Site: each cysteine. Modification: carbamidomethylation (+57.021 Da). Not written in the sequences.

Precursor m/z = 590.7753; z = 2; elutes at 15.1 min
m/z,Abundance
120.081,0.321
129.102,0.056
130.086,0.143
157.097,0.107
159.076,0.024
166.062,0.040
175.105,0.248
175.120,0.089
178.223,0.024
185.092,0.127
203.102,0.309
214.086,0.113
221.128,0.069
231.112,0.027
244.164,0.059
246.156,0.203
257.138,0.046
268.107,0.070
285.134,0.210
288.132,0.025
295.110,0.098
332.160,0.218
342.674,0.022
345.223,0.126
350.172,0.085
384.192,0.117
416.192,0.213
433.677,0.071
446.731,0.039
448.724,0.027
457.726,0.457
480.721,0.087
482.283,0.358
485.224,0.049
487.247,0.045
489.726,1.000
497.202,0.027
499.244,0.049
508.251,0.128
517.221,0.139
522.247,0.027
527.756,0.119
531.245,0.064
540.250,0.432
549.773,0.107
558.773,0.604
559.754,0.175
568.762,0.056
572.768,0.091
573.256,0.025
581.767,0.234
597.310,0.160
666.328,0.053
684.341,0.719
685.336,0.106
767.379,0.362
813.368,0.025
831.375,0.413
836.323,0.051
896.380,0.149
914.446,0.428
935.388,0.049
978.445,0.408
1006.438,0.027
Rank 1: TTFM(ox)SDHVAR (prob. 99%)
Modified residues: oxidation on M4; Mass error: +1.5 ppm; Intensity explained: 79%; Bond coverage: 9 of 9; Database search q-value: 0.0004; Neutral mass: 1179.536 Da
Annotation:
ion	m/z
imm(F)	120.081
a2	175.105
y1	175.120
b2-H2O	185.092
b2	203.102
y2	246.156
int(FM(ox))	295.110
b3-H2O	332.160
y6++	342.674
y3	345.223
b3	350.172
y7-CH4SO++	384.192
y7++	416.192
y8-CH4SO++	457.726
y8-H2O++	480.721
y4	482.283
y8++	489.726
b4	497.202
y9-CH4SO++	508.251
y9-H2O++	531.245
y9++	540.250
p-CH4SO++	558.773
p-H2O++	581.767
y5	597.310
y6-H2O	666.328
y6	684.341
y6 isotope	685.336
y7-CH4SO	767.379
y7-H2O	813.368
y7	831.375
b7	836.323
y8-CH4SO	914.446
b8	935.388
y8	978.445
b9	1006.438

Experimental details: Sample conditions: run type: standard; material: synthetic tryptic peptide pool. MS2 spectra: HCD, acquired on Orbitrap Fusion ETD. Material: synthetic peptides.